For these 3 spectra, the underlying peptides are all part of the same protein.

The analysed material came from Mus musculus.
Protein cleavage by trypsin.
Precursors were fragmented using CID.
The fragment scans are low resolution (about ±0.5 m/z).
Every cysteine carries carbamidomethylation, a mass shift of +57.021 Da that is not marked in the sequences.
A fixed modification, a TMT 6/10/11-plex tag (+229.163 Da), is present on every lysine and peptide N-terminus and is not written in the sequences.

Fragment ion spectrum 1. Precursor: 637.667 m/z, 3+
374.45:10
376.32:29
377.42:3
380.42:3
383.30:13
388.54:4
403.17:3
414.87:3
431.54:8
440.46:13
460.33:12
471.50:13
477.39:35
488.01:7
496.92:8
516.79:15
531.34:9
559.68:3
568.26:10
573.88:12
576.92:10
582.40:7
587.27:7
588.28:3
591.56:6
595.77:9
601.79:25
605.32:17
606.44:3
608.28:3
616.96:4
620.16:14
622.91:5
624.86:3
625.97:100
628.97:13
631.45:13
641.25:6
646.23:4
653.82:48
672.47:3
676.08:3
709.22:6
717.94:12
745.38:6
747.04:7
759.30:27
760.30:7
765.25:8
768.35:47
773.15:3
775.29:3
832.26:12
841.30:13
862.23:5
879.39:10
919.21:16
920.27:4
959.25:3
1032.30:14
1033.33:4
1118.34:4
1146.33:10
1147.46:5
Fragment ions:
376.32  y1
477.39  y2
605.32  y3
765.25  y4
383.30  y4(2+)
879.39  y5
440.46  y5(2+)
496.92  y6(2+)
576.92  y7(2+)
646.23  b3
759.30  b4
919.21  b5
1032.30  b6
516.79  b6(2+)
1146.33  b7
573.88  b7(2+)
653.82  b8(2+)
768.35  b10(2+)
587.27  y3-18
377.42  y1 isotope
606.44  y3 isotope
760.30  b4 isotope
920.27  b5 isotope
1033.33  b6 isotope
1147.46  b7 isotope
Likeliest peptide: TEWLCLNCQTK
Confidence in the match: 0.99
Runners-up: none in contention

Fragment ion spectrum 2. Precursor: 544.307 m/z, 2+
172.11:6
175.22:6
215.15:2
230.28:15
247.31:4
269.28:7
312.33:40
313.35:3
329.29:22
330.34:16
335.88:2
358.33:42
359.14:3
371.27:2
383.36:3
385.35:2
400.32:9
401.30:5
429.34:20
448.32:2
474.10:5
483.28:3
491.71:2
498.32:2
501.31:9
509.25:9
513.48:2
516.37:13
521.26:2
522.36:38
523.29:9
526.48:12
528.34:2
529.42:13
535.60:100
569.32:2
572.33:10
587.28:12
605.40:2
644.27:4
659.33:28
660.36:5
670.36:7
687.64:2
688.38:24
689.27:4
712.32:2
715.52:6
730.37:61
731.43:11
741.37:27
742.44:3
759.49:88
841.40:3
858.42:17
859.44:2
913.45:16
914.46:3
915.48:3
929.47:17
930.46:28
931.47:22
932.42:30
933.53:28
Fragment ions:
175.22  y1
329.29  y3
400.32  y4
501.31  y5
572.33  y6
659.33  y7
730.37  y8
358.33  b1
429.34  b2
516.37  b3
587.28  b4
688.38  b5
759.49  b6
913.45  b8
215.15  y2-17
483.28  y5-18
712.32  y8-18
498.32  b3-18
569.32  b4-18
670.36  b5-18
741.37  b6-18
535.60  prec-18(2+)
359.14  b1 isotope
660.36  y7 isotope
689.27  b5 isotope
731.43  y8 isotope
914.46  b8 isotope
Likeliest peptide: QASATAPGR
Confidence in the match: 0.99
Runners-up: none in contention

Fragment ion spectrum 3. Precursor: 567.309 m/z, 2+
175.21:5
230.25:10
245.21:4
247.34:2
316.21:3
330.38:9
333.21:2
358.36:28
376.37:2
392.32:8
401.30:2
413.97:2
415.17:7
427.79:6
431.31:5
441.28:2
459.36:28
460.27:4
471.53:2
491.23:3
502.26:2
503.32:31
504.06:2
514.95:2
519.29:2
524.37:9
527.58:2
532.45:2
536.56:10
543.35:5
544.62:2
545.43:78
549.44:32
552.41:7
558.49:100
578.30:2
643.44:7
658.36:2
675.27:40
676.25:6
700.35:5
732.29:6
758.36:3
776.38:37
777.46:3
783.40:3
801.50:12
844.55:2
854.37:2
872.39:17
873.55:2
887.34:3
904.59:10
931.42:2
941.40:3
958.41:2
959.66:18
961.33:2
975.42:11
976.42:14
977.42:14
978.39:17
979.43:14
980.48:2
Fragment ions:
175.21  y1
333.21  y3
491.23  y5
675.27  y7
776.38  y8
358.36  b1
459.36  b2
643.44  b4
700.35  b5
801.50  b6
872.39  b7
959.66  b8
245.21  y2-17
316.21  y3-17
758.36  y8-18
441.28  b2-18
783.40  b6-18
330.38  a1
431.31  a2
558.49  prec-18(2+)
460.27  b2 isotope
676.25  y7 isotope
777.46  y8 isotope
873.55  b7 isotope
Likeliest peptide: QTPSGTASR
Confidence in the match: 0.99
Runners-up: none in contention

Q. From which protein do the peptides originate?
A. Protein bassoon (Bsn, O88737).